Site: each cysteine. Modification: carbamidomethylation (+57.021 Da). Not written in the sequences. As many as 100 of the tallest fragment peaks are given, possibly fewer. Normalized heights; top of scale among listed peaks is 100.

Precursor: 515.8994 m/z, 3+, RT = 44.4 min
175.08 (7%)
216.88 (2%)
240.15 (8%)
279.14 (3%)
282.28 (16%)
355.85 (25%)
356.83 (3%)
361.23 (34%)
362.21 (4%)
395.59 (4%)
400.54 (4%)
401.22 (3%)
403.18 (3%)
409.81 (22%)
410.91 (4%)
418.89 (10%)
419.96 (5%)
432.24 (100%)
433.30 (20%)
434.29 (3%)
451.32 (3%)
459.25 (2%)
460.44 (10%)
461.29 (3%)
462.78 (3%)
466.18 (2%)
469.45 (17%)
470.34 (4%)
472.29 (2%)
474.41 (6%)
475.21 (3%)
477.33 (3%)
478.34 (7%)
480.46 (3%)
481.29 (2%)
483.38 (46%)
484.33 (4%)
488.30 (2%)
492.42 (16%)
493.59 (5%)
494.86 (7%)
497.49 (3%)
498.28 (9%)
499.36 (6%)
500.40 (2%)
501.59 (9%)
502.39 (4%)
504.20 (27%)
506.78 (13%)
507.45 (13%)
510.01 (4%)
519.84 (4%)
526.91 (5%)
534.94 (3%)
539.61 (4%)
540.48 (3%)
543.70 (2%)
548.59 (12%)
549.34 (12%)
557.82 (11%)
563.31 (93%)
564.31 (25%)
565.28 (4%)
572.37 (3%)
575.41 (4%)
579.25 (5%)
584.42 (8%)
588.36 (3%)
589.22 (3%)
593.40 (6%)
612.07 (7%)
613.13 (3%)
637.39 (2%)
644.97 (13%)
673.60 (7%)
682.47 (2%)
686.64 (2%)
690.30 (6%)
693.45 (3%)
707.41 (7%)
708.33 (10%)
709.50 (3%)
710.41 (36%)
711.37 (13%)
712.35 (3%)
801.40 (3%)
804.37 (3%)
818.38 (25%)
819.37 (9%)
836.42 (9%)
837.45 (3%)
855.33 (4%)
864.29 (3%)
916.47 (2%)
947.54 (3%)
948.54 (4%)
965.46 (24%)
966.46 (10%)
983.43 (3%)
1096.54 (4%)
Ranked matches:
1) EKYGDDQFMAWR | very strong
PTMs: none
Molecular formula: C69H96N18O21S
Error: +2.9 ppm
Intensity explained: 63%
Backbone bonds with an ion: 9 of 11
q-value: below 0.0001
Observed mass: 1544.676 Da
Peaks accounted for:
175.08	y1
361.23	y2
432.24	y3
563.31	y4
282.28	y4++
710.41	y5
355.85	y5++
477.33	y7++
644.97	y10++
478.34	b4
708.33	b6
836.42	b7
418.89	b7++
983.43	b8
492.42	b8++
557.82	b9++
403.18	b3-H2O
818.38	b7-H2O
409.81	b7-H2O++
965.46	b8-H2O
483.38	b8-H2O++
584.42	b10-H2O++
362.21	y2 M+1
433.30	y3 M+1
564.31	y4 M+1
709.50	b6 M+1
711.37	y5 M+1
819.37	b7-H2O M+1
837.45	b7 M+1
966.46	b8-H2O M+1

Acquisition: Sample organism: Cutibacterium granulosum DSM 20700. The protease used was trypsin. The measurements used Orbitrap Fusion Lumos as the mass spectrometer and CID for fragmentation. Fragments were measured at unit resolution, so match them within 0.5 m/z.